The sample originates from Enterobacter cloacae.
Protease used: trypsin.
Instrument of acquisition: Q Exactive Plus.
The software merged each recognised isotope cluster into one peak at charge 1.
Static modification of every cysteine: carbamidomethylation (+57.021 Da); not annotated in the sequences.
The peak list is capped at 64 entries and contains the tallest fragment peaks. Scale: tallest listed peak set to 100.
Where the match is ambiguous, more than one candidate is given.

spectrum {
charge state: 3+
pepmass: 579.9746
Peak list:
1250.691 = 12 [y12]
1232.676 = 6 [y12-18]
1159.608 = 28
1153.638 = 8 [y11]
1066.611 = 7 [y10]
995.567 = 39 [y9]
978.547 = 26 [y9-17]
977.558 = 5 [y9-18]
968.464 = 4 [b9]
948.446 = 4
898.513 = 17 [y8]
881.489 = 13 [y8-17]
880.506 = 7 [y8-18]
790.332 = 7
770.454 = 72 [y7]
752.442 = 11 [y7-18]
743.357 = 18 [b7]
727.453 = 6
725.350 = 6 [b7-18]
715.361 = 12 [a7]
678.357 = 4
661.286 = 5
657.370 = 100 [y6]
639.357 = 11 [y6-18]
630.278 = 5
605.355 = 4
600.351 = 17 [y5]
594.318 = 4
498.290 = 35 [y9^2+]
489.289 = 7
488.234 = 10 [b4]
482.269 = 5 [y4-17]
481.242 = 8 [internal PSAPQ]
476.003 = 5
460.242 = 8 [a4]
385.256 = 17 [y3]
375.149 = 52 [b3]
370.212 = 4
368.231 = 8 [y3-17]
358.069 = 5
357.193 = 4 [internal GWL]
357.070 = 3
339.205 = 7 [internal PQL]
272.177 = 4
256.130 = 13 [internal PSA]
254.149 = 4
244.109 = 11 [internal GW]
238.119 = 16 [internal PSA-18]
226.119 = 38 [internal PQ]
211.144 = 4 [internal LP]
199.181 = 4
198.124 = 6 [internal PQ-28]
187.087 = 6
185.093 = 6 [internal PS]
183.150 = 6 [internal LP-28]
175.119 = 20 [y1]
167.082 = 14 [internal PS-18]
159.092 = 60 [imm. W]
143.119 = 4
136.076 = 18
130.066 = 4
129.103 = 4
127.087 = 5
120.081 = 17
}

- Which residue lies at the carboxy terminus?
  Arginine [R].

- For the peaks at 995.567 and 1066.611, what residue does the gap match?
  Observed difference: 71.044. Matching residue: alanine (A). Residue mass: 71.037.

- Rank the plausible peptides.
  MGWLPSAPQLGTNPLR
Reliability: 0.99
Close rivals: none